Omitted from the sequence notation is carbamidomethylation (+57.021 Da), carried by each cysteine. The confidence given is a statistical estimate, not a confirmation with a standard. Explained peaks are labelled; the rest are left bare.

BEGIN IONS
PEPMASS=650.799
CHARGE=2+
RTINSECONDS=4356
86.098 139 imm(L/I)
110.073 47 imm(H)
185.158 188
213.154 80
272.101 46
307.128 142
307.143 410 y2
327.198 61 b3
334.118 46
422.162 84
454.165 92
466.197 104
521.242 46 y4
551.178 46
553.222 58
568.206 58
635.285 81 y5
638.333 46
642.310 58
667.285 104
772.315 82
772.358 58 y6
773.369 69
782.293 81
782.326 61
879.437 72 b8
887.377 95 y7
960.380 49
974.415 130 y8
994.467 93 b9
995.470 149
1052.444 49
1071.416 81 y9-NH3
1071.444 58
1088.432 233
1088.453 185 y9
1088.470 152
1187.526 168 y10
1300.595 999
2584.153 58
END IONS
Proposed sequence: LVNSDHNVDCK
Reliability: 99%
Alternative assignments: none close
Monoisotopic mass: 1299.5877 Da; Cleavages seen: 9 of 10; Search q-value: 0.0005

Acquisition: Experimental condition: organism: Helicobacter pylori. Cleavage enzyme: trypsin.